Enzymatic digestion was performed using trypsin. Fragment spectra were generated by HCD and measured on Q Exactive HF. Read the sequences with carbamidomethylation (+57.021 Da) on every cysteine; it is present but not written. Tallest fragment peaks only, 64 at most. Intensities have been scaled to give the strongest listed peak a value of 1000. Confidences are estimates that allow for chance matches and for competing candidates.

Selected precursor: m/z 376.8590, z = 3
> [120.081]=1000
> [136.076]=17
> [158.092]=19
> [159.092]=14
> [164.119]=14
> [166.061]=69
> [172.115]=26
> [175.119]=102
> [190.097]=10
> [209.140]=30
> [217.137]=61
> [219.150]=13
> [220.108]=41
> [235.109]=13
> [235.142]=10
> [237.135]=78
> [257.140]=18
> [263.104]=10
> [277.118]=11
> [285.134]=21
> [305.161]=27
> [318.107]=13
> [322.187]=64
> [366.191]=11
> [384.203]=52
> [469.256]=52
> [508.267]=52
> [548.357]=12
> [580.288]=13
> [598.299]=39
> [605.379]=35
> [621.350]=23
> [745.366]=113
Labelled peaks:
  175.119 y1+
  322.187 y2+
  469.256 y3+
  598.299 y4+
  745.366 y5+
  384.203 b3+
  158.092 y1-NH3+
  305.161 y2-NH3+
  580.288 y4-H2O+
  366.191 b3-H2O+
  219.150 a2+
  209.140 internal VH-CO
  237.135 internal VH
  257.140 internal HF-CO
  277.118 internal FE
  285.134 internal HF
  120.081 immonium F
Sequence: FVHFEFFR, probability 0.99
Mods: none
Calculated monoisotopic mass: 1127.5553 Da
Error: -0.1 ppm
Share of listed intensity explained: 80%
Cleavages seen: 5 of 7
Order taken from the database: F1-H3